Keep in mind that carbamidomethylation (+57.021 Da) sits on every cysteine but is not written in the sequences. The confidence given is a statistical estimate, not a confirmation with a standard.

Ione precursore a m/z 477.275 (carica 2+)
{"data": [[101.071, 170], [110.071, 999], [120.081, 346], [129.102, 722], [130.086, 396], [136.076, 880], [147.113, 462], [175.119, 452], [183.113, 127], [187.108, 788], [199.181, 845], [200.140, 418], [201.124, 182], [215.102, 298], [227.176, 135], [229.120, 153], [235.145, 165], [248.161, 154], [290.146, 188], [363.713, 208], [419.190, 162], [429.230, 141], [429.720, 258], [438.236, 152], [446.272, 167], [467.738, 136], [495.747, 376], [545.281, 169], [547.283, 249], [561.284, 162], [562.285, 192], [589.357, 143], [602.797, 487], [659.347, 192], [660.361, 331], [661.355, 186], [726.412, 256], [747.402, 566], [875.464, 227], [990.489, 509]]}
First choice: NLHIDITK, near certain
Formula: C42H72N12O13 | Share of listed intensity explained: 29% | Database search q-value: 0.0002 | Order not fixed by the main ion series: N1-L2, I4-I6
Annotation: 110.071 = imm H; 129.102 = y1-H2O; 130.086 = y1-NH3; 147.113 = y1; 200.140 = a2; 248.161 = y2; 363.713 = y6++; 589.357 = y5; 726.412 = y6

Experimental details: Protease for the digest: trypsin. Frag. method: HCD.